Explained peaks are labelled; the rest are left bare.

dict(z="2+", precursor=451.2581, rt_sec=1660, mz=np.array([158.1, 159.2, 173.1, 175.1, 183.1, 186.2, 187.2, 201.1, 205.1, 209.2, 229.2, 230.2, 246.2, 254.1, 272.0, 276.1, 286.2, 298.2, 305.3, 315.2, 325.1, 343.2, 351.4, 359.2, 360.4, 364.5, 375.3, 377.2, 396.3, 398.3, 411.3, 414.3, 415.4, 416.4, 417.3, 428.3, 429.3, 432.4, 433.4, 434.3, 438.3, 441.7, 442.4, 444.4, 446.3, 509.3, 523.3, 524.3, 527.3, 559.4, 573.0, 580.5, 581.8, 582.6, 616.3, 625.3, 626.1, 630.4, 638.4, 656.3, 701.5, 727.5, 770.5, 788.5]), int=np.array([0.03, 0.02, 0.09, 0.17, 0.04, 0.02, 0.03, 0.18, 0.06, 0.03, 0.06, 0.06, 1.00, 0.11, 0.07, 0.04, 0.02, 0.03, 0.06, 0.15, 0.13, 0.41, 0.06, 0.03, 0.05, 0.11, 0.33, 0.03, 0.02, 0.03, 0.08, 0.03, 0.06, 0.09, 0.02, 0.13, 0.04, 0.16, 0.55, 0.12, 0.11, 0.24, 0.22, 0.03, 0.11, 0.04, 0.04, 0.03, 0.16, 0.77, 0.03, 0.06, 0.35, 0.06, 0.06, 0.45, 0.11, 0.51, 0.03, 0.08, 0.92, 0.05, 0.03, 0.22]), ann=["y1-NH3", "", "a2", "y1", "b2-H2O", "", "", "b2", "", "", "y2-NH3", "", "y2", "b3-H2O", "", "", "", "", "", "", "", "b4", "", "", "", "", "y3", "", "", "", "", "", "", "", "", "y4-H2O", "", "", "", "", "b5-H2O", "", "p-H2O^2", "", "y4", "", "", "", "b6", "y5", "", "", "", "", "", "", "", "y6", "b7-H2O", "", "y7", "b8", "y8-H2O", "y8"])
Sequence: ISAAIAEAR, probability 0.99
Mass error: -1.4 ppm; Bonds covered: 8 of 8; Protein: Transcription elongation factor GreA (greA, A0A1H7VMX5); Residues: 27-35

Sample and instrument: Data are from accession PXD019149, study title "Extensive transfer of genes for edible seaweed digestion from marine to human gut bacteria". Biological source: Bacteroides thetaiotaomicron. Enzymatic digestion was performed using trypsin. These are CID spectra acquired on LTQ Orbitrap Classic. The fragment scans are low resolution (about ±0.5 m/z).